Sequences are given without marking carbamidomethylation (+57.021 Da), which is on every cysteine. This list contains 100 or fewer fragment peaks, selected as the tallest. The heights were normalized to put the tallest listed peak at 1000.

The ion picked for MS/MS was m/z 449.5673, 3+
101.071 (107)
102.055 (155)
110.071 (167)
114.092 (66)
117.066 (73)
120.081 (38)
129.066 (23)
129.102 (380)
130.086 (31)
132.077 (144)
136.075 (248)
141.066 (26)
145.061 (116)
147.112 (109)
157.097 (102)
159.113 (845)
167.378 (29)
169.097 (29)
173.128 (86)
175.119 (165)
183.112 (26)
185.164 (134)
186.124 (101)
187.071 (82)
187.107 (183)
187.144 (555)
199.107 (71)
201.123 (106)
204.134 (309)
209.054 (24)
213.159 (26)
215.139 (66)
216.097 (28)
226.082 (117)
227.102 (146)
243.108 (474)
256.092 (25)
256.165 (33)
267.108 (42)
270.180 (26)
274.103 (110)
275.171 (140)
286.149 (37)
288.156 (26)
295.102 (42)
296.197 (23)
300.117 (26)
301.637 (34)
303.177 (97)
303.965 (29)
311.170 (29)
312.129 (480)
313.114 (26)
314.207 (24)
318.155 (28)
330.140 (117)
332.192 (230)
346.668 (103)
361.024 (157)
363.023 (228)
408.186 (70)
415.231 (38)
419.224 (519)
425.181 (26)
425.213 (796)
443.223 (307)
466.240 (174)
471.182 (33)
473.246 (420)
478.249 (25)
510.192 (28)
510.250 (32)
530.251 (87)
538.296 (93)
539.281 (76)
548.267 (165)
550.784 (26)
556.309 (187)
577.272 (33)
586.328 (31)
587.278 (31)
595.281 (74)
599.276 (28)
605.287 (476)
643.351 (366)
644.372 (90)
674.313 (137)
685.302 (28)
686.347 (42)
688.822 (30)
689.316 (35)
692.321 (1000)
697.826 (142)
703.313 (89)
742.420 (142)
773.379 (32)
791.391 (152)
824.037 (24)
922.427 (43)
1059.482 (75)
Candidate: NQSIIVSGESGAGK
Reliability: 99%
Modifications: none
Elemental formula: C55H95N17O22
Monoisotopic mass: 1345.6838 Da
Precursor error: -2.7 ppm
Intensity explained: 58%
Bond coverage: 12 of 13
Order taken from the database: N1-Q2
Explained peaks: 147.112: y1, 204.134: y2, 275.171: y3, 332.192: y4, 419.224: y5, 548.267: y6, 605.287: y7, 692.321: y8, 791.391: y9, 243.108: b2, 330.140: b3, 443.223: b4, 556.309: b5, 129.102: y1-H2O, 130.086: y1-NH3, 186.124: y2-H2O, 187.107: y2-NH3, 530.251: y6-H2O, 587.278: y7-H2O, 674.313: y8-H2O, 773.379: y9-H2O, 226.082: b2-NH3, 312.129: b3-H2O, 313.114: b3-NH3, 425.213: b4-H2O, 538.296: b5-H2O, 539.281: b5-NH3, 415.231: a4, 117.066: SG-CO internal, 129.066: GA internal, 145.061: SG internal, 173.128: SI-CO internal, 183.112: SI-H2O internal, 185.164: IV-CO internal, 187.071: GE internal, 201.123: SI internal, 213.159: IV internal, 216.097: QS internal, 256.092: SGE-H2O internal, 274.103: SGE internal, 296.197: SII-H2O internal, 314.207: SII internal, 101.071: imm. Q, 102.055: imm. E
Probably mixed in: SVTLPTHHETPEYQR, charge 4, m/z 449.47; its peaks: 175.119: y1, 288.156: b3, 303.177: y2, 466.240: y3, 595.281: y4, 922.427: y7, 1059.482: y8

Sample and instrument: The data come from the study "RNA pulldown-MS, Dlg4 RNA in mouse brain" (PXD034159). Organism of origin: Mus musculus. Digestion was done with trypsin. The spectra were recorded on Q Exactive HF.